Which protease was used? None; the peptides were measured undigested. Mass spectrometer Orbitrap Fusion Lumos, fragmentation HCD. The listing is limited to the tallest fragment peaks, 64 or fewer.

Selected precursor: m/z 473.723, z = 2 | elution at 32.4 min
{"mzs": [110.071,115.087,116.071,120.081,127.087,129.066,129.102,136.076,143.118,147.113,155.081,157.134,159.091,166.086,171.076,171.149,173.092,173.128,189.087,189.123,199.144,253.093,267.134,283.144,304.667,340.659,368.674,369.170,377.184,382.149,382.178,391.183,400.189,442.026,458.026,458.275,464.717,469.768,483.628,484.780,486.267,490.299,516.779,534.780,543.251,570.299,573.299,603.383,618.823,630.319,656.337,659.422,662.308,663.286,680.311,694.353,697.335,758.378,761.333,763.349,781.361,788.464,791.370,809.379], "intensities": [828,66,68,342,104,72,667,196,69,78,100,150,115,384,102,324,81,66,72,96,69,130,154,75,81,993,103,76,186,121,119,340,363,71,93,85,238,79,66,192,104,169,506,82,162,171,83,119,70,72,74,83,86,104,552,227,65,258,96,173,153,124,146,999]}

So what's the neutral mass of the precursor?
The calculation (m/z − 1.00728) × 2 returns 945.431 Da.

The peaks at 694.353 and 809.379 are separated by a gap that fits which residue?
The residue mass of aspartate (D) is 115.027, which matches the gap of 115.026.

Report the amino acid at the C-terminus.
Phenylalanine, F.

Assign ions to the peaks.
166.086  y(1) +F
267.134  y(2) +T
694.353  y(6)
809.379  y(7) +D
253.093  b(2) +HD
283.144  b(5)++ +RVG
680.311  b(6) +D
340.659  b(6)++
781.361  b(7) +T
391.183  b(7)++
791.370  y(7)-H2O
663.286  b(6)-NH3
763.349  b(7)-H2O
382.178  b(7)-H2O++
464.717  prec-H2O++
110.071  Imm-H
120.081  Imm-F

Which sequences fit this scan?
HDRVGDTF
Confidence: 95%

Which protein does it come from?
Long-chain fatty acid transport protein 2 (SLC27A2, O14975), residues 478 to 485.

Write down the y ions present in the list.
y1, y2, y6 and y7.

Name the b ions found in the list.
b2, b5, b6 and b7.